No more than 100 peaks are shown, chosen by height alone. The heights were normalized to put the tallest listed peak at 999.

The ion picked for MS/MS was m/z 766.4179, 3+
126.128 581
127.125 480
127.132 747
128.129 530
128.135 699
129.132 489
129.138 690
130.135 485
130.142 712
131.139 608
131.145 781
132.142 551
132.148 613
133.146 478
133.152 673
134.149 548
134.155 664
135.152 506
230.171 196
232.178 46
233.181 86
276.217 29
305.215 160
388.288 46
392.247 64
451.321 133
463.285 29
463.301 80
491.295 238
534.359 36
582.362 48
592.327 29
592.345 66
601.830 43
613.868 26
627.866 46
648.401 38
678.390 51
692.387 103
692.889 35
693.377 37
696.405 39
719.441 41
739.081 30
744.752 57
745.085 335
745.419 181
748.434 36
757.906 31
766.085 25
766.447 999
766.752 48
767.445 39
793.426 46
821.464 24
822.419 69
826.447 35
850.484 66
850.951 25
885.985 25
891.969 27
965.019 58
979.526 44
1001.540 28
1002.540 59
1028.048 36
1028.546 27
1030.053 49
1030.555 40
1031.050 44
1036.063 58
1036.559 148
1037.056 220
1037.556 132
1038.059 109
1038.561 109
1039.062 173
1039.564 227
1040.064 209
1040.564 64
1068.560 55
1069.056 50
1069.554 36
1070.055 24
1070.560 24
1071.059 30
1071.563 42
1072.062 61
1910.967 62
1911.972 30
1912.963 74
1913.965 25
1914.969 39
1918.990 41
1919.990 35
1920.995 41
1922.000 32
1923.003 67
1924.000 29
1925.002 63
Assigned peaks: reporter ion (131.15), reporter ion (127.13), reporter ion (130.14), reporter ion (128.14), reporter ion (129.14), reporter ion (133.15), reporter ion (134.16), reporter ion (132.15), reporter ion (131.14), reporter ion (126.13), reporter ion (132.14), reporter ion (134.15), reporter ion (128.13), reporter ion (135.15), reporter ion (129.13), reporter ion (130.14), reporter ion (127.13), reporter ion (133.15), p-CH4SO^3+ (745.09), p-CH4SO^3+ isotope (745.42), intact tag (305.22), y1 (451.32), b7^2+ (692.39), b5 (822.42), y5-CH4SO (850.48), b1 (392.25), b9^2+ (793.43), b6^2+ (627.87), y6-CH4SO (979.53), y4-CH4SO (719.44), y3-CH4SO (648.40), b4 (693.38), y2-CH4SO (534.36), b7^2+ isotope (692.89), b8^2+ (757.91), b3 (592.33), b2 (463.29)
Matches:
* (tmtpro)-SAETEK(tmtpro)EMANM(ox)K(tmtpro) | probable, 85%
* (tmtpro)-SAETEK(tmtpro)EM(ox)ANMK(tmtpro) | unlikely, 15%
PTMs: a TMTpro tag on the N-terminus, a TMTpro tag on K6, oxidation on M11 and a TMTpro tag on K12
Theoretical neutral mass: 2296.2225 Da
Error: +4.1 ppm
Bond coverage: 10 of 11
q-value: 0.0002

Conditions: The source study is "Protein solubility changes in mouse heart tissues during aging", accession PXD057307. Derived from Mus musculus. Recorded for this sample: material: heart tissue; fraction: 31. The protease here was trypsin. Mass spectrometer Q Exactive HF, fragmentation HCD.